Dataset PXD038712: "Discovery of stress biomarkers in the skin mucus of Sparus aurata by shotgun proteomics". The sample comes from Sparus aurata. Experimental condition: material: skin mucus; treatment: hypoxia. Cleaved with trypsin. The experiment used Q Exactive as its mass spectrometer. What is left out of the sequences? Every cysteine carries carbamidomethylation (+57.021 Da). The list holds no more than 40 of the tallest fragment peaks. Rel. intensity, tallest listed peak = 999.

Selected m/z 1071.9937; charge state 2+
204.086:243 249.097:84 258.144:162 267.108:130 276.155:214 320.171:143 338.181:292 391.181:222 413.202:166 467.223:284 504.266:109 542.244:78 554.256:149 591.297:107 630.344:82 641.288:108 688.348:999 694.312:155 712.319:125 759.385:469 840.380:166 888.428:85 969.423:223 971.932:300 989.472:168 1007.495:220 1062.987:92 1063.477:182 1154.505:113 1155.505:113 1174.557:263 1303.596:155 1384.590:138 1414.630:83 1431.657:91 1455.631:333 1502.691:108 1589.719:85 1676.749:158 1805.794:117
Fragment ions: 276.16: y2+ +EK | 391.18: y3+ +D | 504.27: y4+ +L | 591.30: y5+ +S | 688.35: y6+ +P | 759.39: y7+ +A | 888.43: y8+ +E | 989.47: y9+ +T | 1174.56: y11+ +GQ | 1303.60: y12+ +E | 1431.66: y13+ +Q | 1502.69: y14+ +A | 1589.72: y15+ +S | 1676.75: y16+ +S | 1805.79: y17+ +E | 971.93: y18++ +H | 338.18: b3+ +VTH | 467.22: b4+ +E | 554.26: b5+ +S | 641.29: b6+ +S | 712.32: b7+ +A | 840.38: b8+ +Q | 969.42: b9+ +E | 1154.51: b11+ +GQ | 1384.59: b13+ +TE | 1455.63: b14+ +A | 258.14: y2-H2O+ | 1414.63: y13-NH3+ | 320.17: b3-H2O+ | 694.31: b7-H2O+ | 1062.99: precursor-H2O++ | 1063.48: precursor-NH3++ | 249.10: int. HE-H2O | 267.11: int. HE | 413.20: int. PSLD | 542.24: int. PSLDE | 1155.51: b11+ iso1
Possible peptides:
* VTHESSAQEGQTEAPSLDEK (firm)
PTMs: none; Formula: C87H139N25O38; Error: +0.7 ppm; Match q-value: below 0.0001; Precursor neutral mass: 2141.973 Da; Order taken from the database: V1-T2, G10-Q11, E19-K20